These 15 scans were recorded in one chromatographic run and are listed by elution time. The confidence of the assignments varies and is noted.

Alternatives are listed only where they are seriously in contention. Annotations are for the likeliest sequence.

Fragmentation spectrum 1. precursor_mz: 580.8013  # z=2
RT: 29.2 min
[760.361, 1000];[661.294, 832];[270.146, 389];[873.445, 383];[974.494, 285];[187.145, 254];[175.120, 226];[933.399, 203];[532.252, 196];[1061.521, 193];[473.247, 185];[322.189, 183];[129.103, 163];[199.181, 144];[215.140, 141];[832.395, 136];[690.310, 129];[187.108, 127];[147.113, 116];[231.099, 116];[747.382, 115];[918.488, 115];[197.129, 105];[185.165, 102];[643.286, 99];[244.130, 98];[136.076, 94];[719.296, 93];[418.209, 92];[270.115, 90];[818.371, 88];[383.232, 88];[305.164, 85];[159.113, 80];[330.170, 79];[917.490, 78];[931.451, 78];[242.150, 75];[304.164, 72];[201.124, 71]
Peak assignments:
a2: 159.113
y1: 175.120
b2: 187.108
int TL-CO: 187.145
int TL-H2O: 197.129
int TL: 215.140
b3-H2O: 270.146
y2: 304.164
b4-H2O: 383.232
y3: 418.209
y4: 532.252
y5-H2O: 643.286
y5: 661.294
y6: 760.361
y7: 873.445
y8: 974.494
y9: 1061.521
Possible sequences:
* VSTLVENNER	0.99

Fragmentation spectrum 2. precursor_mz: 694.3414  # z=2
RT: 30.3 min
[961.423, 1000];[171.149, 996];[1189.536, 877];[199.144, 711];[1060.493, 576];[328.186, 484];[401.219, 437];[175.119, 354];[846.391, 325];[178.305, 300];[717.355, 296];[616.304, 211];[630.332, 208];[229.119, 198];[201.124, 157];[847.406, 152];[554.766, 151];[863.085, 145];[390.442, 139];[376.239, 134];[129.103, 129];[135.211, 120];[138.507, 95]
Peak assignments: nothing assigned
Possible sequences: not identified

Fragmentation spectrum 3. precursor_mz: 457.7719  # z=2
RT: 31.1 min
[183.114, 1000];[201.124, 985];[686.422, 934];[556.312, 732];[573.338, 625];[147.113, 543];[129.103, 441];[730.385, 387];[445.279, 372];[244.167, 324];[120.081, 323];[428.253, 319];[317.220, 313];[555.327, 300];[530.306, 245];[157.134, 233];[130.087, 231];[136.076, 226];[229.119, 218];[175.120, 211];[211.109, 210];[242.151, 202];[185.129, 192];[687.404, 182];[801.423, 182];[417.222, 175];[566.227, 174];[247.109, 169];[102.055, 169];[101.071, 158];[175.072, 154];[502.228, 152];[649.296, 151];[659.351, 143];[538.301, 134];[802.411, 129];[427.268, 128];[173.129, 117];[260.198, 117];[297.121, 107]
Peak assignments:
Q immonium: 101.071
a1: 102.055
y1-H2O: 129.103
y1-NH3: 130.087
y1: 147.113
a2: 201.124
b2-H2O: 211.109
b2: 229.119
int IQ: 242.151
y2: 260.198
y3: 317.220
y4-H2O: 427.268
y4-NH3: 428.253
y4: 445.279
y5-NH3: 556.312
y5: 573.338
y6: 686.422
Possible sequences:
* EVIQQGLK	0.98

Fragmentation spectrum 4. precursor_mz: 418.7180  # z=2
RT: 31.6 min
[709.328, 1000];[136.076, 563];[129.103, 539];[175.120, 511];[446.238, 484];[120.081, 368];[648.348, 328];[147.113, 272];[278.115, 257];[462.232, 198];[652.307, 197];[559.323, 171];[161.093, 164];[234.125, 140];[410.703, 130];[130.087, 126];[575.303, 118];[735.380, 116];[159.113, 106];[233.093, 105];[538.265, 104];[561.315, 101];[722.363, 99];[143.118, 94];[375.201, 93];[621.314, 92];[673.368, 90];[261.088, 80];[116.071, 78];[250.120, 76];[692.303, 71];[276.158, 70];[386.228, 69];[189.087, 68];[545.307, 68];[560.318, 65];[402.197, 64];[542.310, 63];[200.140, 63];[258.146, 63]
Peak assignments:
F immonium: 120.081
y1: 175.120
a2: 234.125
b3: 375.201
b4: 462.232
y5: 575.303
Possible sequences:
* FNISAER	0.35
* FLNASER	0.20
* TSSWSIR	0.15

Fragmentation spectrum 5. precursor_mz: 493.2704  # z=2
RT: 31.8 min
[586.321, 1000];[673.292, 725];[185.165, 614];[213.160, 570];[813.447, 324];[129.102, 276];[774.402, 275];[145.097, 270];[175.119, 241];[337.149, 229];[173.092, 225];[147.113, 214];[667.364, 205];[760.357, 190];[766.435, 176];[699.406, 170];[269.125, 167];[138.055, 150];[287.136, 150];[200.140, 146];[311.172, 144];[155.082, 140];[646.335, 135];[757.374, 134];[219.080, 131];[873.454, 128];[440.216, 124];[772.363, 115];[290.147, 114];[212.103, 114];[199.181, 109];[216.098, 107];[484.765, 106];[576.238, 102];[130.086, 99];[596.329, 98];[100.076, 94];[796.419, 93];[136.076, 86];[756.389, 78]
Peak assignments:
y1-H2O: 129.102
y1-NH3: 130.086
a2: 145.097
y1: 147.113
b2-H2O: 155.082
b2: 173.092
b3-H2O: 269.125
b3: 287.136
int PNV: 311.172
int PNVE: 440.216
y5: 586.321
y6: 699.406
y7-NH3: 796.419
y7: 813.447
Possible sequences:
* ATNLPNVEK	0.85

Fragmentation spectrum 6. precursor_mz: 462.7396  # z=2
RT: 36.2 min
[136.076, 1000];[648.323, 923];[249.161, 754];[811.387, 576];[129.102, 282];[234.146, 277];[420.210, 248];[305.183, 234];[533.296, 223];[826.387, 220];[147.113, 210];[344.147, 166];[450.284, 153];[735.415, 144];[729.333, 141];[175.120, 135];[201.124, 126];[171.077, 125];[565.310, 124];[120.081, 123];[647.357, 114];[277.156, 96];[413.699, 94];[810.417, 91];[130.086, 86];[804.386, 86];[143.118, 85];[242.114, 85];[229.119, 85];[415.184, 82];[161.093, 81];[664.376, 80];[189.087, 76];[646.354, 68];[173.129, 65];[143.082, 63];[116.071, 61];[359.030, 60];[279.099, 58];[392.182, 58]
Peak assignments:
y1-H2O: 129.102
y1-NH3: 130.086
Y immonium: 136.076
y1: 147.113
int DI-CO: 201.124
int DI: 229.119
y2: 234.146
a2: 249.161
b2: 277.156
int YD: 279.099
y3: 305.183
int DID: 344.147
b3: 392.182
int DIDA: 415.184
y4: 420.210
y5: 533.296
y6: 648.323
y7: 811.387
Possible sequences:
* LYDIDASK	0.98

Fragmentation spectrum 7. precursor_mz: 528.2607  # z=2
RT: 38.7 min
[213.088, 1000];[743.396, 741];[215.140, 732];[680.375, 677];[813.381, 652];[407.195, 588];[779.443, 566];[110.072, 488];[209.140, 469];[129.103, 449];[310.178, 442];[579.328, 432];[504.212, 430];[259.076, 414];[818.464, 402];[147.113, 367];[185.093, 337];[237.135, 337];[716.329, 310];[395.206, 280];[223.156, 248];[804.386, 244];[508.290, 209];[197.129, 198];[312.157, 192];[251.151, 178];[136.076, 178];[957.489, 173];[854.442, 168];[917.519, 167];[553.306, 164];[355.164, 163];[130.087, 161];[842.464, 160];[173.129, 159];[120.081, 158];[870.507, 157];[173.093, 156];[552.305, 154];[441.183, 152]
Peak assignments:
y1-H2O: 129.103
y1-NH3: 130.087
Y immonium: 136.076
y1: 147.113
a2: 215.140
y2: 310.178
y7++: 407.195
int PGAYD: 504.212
y6: 716.329
y7: 813.381
Possible sequences:
* EIPGAYDYK	0.80

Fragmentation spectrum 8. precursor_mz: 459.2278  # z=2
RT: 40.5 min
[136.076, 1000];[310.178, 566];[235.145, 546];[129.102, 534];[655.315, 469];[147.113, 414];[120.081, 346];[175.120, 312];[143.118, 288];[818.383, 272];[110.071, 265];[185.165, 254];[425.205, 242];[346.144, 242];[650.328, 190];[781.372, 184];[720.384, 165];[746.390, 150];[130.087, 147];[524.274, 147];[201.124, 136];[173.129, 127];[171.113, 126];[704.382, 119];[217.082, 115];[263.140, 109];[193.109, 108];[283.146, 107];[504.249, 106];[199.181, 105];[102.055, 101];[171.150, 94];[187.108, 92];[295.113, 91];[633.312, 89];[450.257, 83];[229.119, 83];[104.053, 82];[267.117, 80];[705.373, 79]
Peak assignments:
M immonium: 104.053
y1-H2O: 129.102
y1-NH3: 130.087
Y immonium: 136.076
y1: 147.113
a2: 235.145
b2: 263.140
int YM-CO: 267.117
int YM: 295.113
y2: 310.178
int MVD: 346.144
y3: 425.205
y4: 524.274
y5: 655.315
y6: 818.383
Possible sequences:
* VYMVDYK	0.95

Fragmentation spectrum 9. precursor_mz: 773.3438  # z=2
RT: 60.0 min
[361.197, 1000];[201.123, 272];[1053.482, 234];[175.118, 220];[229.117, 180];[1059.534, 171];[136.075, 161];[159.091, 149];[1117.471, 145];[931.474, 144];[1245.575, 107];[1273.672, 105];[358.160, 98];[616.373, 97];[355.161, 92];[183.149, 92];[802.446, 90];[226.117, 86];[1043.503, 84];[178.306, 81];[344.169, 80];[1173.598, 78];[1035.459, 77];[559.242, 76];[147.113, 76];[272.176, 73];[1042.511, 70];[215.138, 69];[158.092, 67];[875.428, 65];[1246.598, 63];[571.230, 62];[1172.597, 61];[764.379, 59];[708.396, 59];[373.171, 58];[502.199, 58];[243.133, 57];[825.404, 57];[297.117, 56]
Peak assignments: nothing assigned
Possible sequences: unknown

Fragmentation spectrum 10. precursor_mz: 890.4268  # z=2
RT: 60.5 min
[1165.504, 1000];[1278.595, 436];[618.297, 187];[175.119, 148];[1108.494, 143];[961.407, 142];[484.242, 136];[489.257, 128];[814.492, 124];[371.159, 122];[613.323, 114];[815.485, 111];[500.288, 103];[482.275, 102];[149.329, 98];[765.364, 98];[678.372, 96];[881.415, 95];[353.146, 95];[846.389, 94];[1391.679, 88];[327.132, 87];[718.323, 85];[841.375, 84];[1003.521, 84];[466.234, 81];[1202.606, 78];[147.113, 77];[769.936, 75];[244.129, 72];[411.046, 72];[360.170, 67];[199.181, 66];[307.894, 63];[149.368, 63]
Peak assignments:
y1: 175.119
b4-H2O: 371.159
b5-H2O: 484.242
y3: 489.257
y5: 718.323
y6: 846.389
prec-H2O++: 881.415
y7: 961.407
y8: 1108.494
y9: 1165.504
y10: 1278.595
y11: 1391.679
Possible sequences:
* ADTTLIGFDQNDWQR	0.99

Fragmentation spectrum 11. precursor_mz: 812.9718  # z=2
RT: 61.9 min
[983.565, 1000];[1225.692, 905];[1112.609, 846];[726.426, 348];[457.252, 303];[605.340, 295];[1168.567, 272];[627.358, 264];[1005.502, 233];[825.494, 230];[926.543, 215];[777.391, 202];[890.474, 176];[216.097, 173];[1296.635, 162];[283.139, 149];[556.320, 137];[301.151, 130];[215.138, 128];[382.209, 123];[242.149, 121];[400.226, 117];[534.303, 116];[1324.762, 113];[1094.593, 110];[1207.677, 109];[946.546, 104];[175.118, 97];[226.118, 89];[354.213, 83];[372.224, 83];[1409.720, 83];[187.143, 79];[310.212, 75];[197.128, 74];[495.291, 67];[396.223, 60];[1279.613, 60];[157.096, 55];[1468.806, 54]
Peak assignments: nothing assigned
Possible sequences: none found

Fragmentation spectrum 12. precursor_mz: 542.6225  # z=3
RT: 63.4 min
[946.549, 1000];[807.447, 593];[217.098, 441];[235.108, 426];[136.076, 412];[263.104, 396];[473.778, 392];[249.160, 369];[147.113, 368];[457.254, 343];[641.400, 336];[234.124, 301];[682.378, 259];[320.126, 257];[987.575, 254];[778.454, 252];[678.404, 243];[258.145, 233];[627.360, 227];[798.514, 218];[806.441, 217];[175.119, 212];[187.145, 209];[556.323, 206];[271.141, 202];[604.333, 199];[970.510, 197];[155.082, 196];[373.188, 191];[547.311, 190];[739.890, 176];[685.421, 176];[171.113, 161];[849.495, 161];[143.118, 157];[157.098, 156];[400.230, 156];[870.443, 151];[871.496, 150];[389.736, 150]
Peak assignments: nothing assigned
Possible sequences: no reliable match

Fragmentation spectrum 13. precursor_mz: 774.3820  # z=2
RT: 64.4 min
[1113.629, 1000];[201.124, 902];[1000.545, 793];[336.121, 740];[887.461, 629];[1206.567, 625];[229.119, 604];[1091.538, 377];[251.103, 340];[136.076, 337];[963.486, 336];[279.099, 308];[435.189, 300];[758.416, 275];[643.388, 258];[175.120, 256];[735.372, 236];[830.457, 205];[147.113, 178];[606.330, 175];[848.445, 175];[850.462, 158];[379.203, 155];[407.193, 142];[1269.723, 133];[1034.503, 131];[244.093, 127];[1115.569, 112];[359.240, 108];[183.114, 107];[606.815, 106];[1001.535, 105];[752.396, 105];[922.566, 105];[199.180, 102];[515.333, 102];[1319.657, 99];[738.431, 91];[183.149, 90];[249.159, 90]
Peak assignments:
y1: 147.113
a2: 201.124
b2: 229.119
int DGA: 244.093
y3: 379.203
y5: 606.330
y6: 735.372
y8: 963.486
y10: 1091.538
y11: 1206.567
y12: 1319.657
Possible sequences:
* DLLDGADLEQVTMK	0.90

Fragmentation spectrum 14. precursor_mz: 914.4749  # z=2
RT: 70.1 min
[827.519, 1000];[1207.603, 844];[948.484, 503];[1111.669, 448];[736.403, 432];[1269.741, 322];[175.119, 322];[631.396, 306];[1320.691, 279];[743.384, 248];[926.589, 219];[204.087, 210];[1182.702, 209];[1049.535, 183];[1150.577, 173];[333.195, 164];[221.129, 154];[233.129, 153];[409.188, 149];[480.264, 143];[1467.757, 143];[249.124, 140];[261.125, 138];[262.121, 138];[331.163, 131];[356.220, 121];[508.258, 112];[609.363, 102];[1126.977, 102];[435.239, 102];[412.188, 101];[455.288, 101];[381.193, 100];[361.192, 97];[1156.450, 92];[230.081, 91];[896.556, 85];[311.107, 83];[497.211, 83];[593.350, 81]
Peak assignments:
y1: 175.119
a2: 221.129
b2: 249.124
b3: 412.188
y8-NH3++: 455.288
y5: 631.396
y7: 827.519
y8: 926.589
y10: 1111.669
y11: 1182.702
y12: 1269.741
Possible sequences:
* TFYM(ox)SAGQVPVPIVFR	0.90

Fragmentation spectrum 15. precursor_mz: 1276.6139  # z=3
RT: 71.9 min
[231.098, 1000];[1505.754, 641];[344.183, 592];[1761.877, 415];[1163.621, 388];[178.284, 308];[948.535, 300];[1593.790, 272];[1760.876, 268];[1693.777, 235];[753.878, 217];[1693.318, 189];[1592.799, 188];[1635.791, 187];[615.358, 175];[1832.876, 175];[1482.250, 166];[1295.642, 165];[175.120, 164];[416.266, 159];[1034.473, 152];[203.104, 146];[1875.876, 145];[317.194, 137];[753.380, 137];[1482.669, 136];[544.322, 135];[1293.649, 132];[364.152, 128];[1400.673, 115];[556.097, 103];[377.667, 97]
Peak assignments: nothing assigned
Possible sequences: no peptide assigned

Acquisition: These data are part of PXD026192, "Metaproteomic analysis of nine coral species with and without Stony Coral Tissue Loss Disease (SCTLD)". Metaproteomic survey of the coral holobiont in nine reef-building coral species sampled as apparently healthy colonies or colonies with Stony Coral Tissue Loss Disease (SCTLD), to find molecular traits of disease progression shared across species. The runs here cover six species. Sample details: organism: Diploria labyrinthiformis; material: coral nubbin (tissue with skeleton). Digested with trypsin. Mass spectrometer used: Orbitrap Fusion Lumos.